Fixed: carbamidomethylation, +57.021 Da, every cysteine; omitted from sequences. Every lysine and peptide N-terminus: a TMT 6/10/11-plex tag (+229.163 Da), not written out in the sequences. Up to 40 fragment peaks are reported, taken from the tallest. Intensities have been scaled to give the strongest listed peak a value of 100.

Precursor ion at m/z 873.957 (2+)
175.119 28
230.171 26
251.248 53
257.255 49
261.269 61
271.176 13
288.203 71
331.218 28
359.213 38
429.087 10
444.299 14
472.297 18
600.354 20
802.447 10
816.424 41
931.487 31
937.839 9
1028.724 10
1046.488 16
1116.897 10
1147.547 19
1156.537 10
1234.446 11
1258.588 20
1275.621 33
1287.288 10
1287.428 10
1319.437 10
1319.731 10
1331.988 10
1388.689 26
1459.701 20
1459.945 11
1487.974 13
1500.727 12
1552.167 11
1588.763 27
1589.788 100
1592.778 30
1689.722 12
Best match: EIQTTEPTSQDLR
Match confidence: 99%
Modifications: only the fixed ones
Elemental formula: C70[13C]4H124N19[15N]O28
Calculated monoisotopic mass: 1745.8998 Da
Backbone bonds with an ion: 7 of 12
Source protein: Uncharacterized protein (MGAL_10B000373, A0A8B6EN21)
Protein positions: 377-389
Protein's organism: Mytilus galloprovincialis
Observed mass: 1745.899 Da
Residues the ladder does not order: P7-D11
Identified fragments: 175.12 y1 | 230.17 whole tag | 271.18 y2-17 | 288.20 y2 | 331.22 a1 | 359.21 b1 | 444.30 a2 | 472.30 b2 | 600.35 b3 | 802.45 b5 | 816.42 y7 | 931.49 b6 | 1147.55 y10 | 1258.59 y11-17 | 1275.62 y11 | 1388.69 y12 | 1459.70 b11

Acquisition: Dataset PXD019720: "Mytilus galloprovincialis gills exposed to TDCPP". The origin of the sample is Mytilus galloprovincialis. Sample conditions: run type: fraction series; material: gills; mixed conditions: control, solvent control (acetone) and TDCPP 10 µg/L at 7 and 28 days; extract: high pH reversed-phase peptide fraction; fraction: fraction 1. The proteins underwent trypsin digestion. The spectra were recorded on LTQ Orbitrap Elite.